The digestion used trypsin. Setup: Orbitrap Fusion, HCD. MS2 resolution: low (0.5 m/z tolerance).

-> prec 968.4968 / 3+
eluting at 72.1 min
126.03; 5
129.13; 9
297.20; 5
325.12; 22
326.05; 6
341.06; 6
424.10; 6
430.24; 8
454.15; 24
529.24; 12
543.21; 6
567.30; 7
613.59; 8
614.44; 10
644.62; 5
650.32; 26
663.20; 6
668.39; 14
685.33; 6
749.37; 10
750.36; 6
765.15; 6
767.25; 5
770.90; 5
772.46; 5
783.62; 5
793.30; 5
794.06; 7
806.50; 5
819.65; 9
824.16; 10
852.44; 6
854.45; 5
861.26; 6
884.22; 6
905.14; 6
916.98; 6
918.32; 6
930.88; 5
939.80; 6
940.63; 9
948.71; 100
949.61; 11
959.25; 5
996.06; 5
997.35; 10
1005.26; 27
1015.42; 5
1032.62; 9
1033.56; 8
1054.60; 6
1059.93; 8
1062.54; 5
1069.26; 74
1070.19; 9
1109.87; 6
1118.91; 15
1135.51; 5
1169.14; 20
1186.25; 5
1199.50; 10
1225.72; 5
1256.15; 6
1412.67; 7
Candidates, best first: {"(-17.03)-QNVELTVGAIPEEGATLDALGNAKPGAER": "90%"}
PTMs: cyclisation to pyroglutamate on the N-terminus
Chemical formula: C124H203N35O45
Calculated mass: 2902.4672 Da
Intensity explained: 57%
Backbone bonds with an ion: 10 of 28
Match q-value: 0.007
Fragment assignments: 529.24 -> y5+, 1412.67 -> y14+, 770.90 -> y16++, 948.71 -> y19++, 1005.26 -> y20++, 1069.26 -> y22++, 1118.91 -> y23++, 1169.14 -> y24++, 1225.72 -> y25++, 325.12 -> b3+, 454.15 -> b4+, 567.30 -> b5+, 668.39 -> b6+, 767.25 -> b7+, 996.06 -> y20-H2O++, 650.32 -> b6-H2O+, 749.37 -> b7-H2O+, 1256.15 -> b26-H2O++, 297.20 -> a3+